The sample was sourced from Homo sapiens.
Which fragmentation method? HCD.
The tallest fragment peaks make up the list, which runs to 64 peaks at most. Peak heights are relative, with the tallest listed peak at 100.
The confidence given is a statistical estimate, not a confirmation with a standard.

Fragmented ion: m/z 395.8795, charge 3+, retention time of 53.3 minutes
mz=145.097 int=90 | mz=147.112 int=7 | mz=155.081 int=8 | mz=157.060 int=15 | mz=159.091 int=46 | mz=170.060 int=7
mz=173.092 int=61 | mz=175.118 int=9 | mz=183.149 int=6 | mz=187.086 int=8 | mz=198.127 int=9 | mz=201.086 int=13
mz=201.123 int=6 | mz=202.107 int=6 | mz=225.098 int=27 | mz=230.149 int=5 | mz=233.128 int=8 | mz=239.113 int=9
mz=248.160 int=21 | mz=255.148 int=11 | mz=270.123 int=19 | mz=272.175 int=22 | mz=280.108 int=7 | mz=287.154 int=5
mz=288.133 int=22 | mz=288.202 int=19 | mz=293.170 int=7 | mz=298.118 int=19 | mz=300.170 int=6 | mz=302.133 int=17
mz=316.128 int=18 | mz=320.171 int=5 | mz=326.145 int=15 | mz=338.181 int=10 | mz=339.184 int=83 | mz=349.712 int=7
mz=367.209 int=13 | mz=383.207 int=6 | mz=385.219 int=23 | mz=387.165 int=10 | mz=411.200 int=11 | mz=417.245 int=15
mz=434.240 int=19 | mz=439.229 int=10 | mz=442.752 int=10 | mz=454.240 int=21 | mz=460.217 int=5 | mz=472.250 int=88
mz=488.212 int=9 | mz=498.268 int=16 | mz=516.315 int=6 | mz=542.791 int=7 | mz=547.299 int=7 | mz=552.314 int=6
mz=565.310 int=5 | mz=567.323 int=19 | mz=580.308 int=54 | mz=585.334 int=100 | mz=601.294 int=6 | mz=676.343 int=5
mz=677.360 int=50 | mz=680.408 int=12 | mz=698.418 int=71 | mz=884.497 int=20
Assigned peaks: 147.112 (y(1) +K) | 248.160 (y(2) +T) | 385.219 (y(3) +H) | 472.250 (y(4) +S) | 585.334 (y(5) +L) | 293.170 (y(5)++) | 698.418 (y(6) +L) | 349.712 (y(6)++) | 884.497 (y(7) +W) | 442.752 (y(7)++) | 542.791 (y(9)++ +AE) | 173.092 (b(2) +TA) | 302.133 (b(3) +E) | 488.212 (b(4) +W) | 601.294 (b(5) +L) | 230.149 (y(2)-H2O) | 367.209 (y(3)-H2O) | 454.240 (y(4)-H2O) | 567.323 (y(5)-H2O) | 680.408 (y(6)-H2O) | 434.240 (y(7)-NH3++) | 498.268 (y(8)-H2O++) | 155.081 (b(2)-H2O) | 145.097 (a(2)) | 460.217 (a(4)) | 201.086 (int AE) | 201.123 (int LS) | 225.098 (int SH) | 239.113 (int HT) | 272.175 (int WL-CO) | 288.133 (int EW-CO) | 298.118 (int EW-H2O) | 300.170 (int WL) | 316.128 (int EW) | 320.171 (int LSH-H2O) | 326.145 (int SHT) | 338.181 (int LSH) | 387.165 (int AEW) | 439.229 (int LSHT) | 159.091 (Imm-W)
ID: TAEWLLSHTK
P(correct): 0.99
PTMs: none; Bonds covered: 9 of 9; Protein match: Purine nucleoside phosphorylase (PNP, P00491); Residues: 13-22; Observed mass: 1184.617 Da